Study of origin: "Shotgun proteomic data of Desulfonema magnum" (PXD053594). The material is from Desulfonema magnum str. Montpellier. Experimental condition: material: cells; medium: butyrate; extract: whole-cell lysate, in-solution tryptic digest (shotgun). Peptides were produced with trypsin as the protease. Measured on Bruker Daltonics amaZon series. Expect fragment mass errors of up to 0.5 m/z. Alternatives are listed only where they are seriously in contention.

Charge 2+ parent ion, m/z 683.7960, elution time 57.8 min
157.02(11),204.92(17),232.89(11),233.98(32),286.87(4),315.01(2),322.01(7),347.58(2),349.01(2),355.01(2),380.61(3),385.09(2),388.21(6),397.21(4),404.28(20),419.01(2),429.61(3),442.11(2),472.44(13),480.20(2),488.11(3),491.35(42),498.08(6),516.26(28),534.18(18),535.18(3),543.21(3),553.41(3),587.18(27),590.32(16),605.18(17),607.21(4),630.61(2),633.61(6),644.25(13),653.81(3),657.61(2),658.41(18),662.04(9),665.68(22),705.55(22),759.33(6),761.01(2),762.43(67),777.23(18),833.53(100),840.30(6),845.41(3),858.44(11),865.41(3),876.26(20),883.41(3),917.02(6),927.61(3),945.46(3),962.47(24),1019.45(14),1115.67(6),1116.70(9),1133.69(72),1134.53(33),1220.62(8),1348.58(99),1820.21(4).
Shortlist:
- TMDGEAGDVSGLSK	high, 99%
Formula: C54H91N15O24S
Matched intensity: 59%
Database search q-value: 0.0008
Protein: Pterin-binding domain-containing protein (dnm_013350, A0A975BHW6)
Residues: 260-273
Precursor neutral mass: 1365.577 Da
Residues the ladder does not order: T1-M2, G11-L12
Identified fragments:
232.89 b2
233.98 y2
388.21 b4-NH3
404.28 y4
491.35 y5
516.26 b5-H2O
534.18 b5
535.18 b5 isotope
587.18 b6-H2O
590.32 y6
605.18 b6
644.25 b7-H2O
705.55 y7
759.33 b8-H2O
762.43 y8
777.23 b8
833.53 y9
858.44 b9-H2O
876.26 b9
962.47 y10
1019.45 y11
1134.53 y12
1220.62 b13